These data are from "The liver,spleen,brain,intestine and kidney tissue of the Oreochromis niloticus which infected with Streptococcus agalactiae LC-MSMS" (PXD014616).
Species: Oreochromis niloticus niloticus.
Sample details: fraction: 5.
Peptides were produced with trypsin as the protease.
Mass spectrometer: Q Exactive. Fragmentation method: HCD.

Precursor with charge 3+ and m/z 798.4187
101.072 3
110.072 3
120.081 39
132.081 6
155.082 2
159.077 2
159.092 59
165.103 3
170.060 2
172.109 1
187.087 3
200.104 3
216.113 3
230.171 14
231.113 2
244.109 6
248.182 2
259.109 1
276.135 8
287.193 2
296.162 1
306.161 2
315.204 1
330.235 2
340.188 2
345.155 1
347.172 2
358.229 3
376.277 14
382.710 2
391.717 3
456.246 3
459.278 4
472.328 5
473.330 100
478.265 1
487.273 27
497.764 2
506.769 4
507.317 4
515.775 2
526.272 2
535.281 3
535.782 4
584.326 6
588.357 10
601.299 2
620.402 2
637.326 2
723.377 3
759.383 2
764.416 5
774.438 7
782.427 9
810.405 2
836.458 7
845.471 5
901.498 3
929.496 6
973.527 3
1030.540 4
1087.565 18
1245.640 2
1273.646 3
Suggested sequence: [TMT6plex]-GAEPPTFTGWFQAWDPK[TMT6plex]
Probability correct: 99%
Mods: a TMT 6/10/11-plex tag on the N-terminus and a TMT 6/10/11-plex tag on K17
Elemental formula: C109[13C]8H163N23[15N]2O29
Monoisotopic mass: 2392.2258 Da
From protein: Scinderin like b (scinlb, A0A669DXB4)
Position in protein: 736-752
Organism: Oreochromis niloticus
Cleavage: one end was not made by the enzyme
Order not fixed by the main ion series: P5-T6
What each peak is:
101.07,imm. Q
120.08,imm. F
159.08,int. TG
159.09,imm. W
172.11,int. QA-CO
200.10,int. QA
216.11,int. GW-CO
230.17,intact tag
244.11,int. GW
276.14,int. FQ
287.19,b1
296.16,int. PPT
330.24,a2
345.16,int. TGW
347.17,int. FQA
358.23,b2
376.28,y1
459.28,a3
473.33,y2
478.27,y6-H2O(2+)
487.27,b3
584.33,b4
588.36,y3
601.30,int. PPTFTG
764.42,b6-H2O
774.44,y4
782.43,b6
845.47,y5
901.50,a7
929.50,b7
973.53,y6
1030.54,b8
1087.57,b9
1273.65,b10